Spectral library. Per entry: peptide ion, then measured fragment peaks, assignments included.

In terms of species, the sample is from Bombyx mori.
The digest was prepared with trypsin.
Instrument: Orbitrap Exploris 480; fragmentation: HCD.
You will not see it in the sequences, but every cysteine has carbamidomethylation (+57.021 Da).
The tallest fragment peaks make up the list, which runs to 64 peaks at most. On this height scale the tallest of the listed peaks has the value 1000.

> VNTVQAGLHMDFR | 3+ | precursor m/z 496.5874
157.134:68
158.093:56 y1-NH3
169.098:267
173.129:1000
175.119:280 y1
177.066:790
183.113:68
185.165:107
186.124:81 a2
187.144:266
188.103:65
195.077:79
197.093:139 b2-NH3
198.088:91
201.124:245
214.119:198 b2
215.140:112
216.099:123
228.135:82
230.114:146
232.140:160
233.165:153
235.108:65
247.145:63
269.161:74
270.145:65
297.155:142 b3-H2O
304.166:154
315.166:81 b3
322.188:917 y2
330.169:81
332.230:60
351.204:78
353.160:95 y5++
384.136:60 HMD internal
437.217:69 y3
445.315:77
461.203:82
473.734:117 y8++
490.247:65
509.271:68
528.756:96 y9-H2O++
529.252:232 y9-NH3++
531.334:64
568.256:187 y4
606.362:60
625.280:64
646.327:87
662.372:107
705.316:260 y5
731.322:350
736.309:133
753.332:732
759.411:60
782.489:73
790.421:159
791.418:444
844.407:107
875.424:312 y7
929.570:85
946.459:335 y8
1044.587:104
1057.499:111 y9-NH3
1074.516:251 y9
Match confidence: high

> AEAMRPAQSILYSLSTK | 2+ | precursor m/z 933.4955
173.093:74 a2
173.128:78 SI-CO internal
175.119:85
201.087:156 b2
201.124:139 SI internal
230.150:152 y2-H2O
248.161:670 y2
251.102:98 YS internal
272.124:151 b3
277.152:59
282.145:94
288.156:60 SLS internal
317.182:91 y3-H2O
335.193:1000 y3
342.160:60
346.176:154 LYS-H2O internal
364.188:91 LYS internal
384.178:59
448.277:259 y4
462.272:306
462.721:105 b9-H2O++
463.279:307
471.727:170 b9++
514.270:128
519.264:184 b10-H2O++
528.271:145 b10++
535.310:458 y5
559.265:314 b5
584.812:223 b11++
666.343:75 b12++
698.373:453 y6
701.354:62
709.858:82 b13++
710.361:99 b13++ isotope
728.366:71
811.458:257 y7
833.457:169 y15++
855.418:178 b8
875.437:79
915.508:275
915.985:123
916.500:496
924.480:293
942.447:246 b9
1011.576:58 y9
1027.538:221 a10
1055.533:614 b10
1140.621:273 a11
1168.616:804 b11
1174.595:155
1175.591:180
1303.688:206 a12
1307.724:207 y12
1331.682:368 b12
1390.719:128 a13
1400.708:101 b13-H2O
1418.717:392 b13
1503.803:354 a14
1531.797:307 b14
1590.833:110 a15
1618.836:195 b15
1691.898:65
1719.886:80 b16
1737.900:66
Match confidence: high